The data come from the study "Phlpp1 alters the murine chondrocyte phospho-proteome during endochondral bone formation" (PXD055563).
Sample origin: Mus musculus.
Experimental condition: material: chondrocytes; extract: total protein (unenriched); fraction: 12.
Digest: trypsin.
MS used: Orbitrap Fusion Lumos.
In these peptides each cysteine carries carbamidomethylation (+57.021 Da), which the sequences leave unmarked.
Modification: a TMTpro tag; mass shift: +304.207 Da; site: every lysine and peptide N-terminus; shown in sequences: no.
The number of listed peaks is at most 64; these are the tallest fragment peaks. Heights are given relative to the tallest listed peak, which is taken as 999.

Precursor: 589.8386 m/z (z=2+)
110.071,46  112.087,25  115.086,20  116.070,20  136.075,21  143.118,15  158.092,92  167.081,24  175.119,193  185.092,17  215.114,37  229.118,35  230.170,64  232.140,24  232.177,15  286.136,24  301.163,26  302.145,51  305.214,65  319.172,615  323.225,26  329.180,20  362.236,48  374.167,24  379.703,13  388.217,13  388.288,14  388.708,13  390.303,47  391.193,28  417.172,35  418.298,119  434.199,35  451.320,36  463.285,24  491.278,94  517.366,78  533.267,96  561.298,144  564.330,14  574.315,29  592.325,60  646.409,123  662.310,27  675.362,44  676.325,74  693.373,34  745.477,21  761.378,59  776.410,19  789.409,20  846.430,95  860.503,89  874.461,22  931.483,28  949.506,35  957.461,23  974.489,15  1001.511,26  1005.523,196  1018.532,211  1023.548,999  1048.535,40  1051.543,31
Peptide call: LVEVDSGR
Reliability: 99%
PTMs: only the fixed ones
Molecular formula: C44[13C]7H88N12[15N]2O17
Matched intensity: 40%
Backbone bonds with an ion: 7 of 7
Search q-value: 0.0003
Protein match: Lamin-B1 (Lmnb1, P14733)
Protein positions: 228-235
Organism: Mus musculus
Measured neutral mass: 1177.663 Da
Order not shown by the fragments: none
Interpreted peaks: 175.12 [y1]; 232.14 [y2]; 319.17 [y3]; 434.20 [y4]; 533.27 [y5]; 662.31 [y6]; 761.38 [y7]; 418.30 [b1]; 517.37 [b2]; 646.41 [b3]; 745.48 [b4]; 860.50 [b5]; 158.09 [y1-NH3]; 215.11 [y2-NH3]; 301.16 [y3-H2O]; 302.15 [y3-NH3]; 417.17 [y4-NH3]; 390.30 [a1]; 112.09 [imm R-NH3]; 305.21 [intact tag]